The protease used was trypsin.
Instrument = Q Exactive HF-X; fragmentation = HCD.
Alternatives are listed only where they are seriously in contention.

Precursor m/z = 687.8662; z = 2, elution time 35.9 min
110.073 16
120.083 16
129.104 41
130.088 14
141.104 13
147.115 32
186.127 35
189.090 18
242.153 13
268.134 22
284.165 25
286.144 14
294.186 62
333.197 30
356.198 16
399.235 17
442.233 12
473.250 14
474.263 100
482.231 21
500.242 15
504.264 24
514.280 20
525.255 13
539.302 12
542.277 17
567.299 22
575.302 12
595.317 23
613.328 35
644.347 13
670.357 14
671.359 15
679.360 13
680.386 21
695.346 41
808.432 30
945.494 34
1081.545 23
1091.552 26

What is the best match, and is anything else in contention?
STIQHLGTQDFK (confidence 99%)

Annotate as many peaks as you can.
147.115,y1
294.186,y2
695.346,y6
808.432,y7
945.494,y8
473.250,y8(2+)
644.347,y11(2+)
189.090,b2
567.299,b5
680.386,b6
1081.545,b10
129.104,y1-H2O
130.088,y1-NH3
284.165,b3-H2O
539.302,a5
110.073,H immonium
120.083,F immonium

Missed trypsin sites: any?
None present.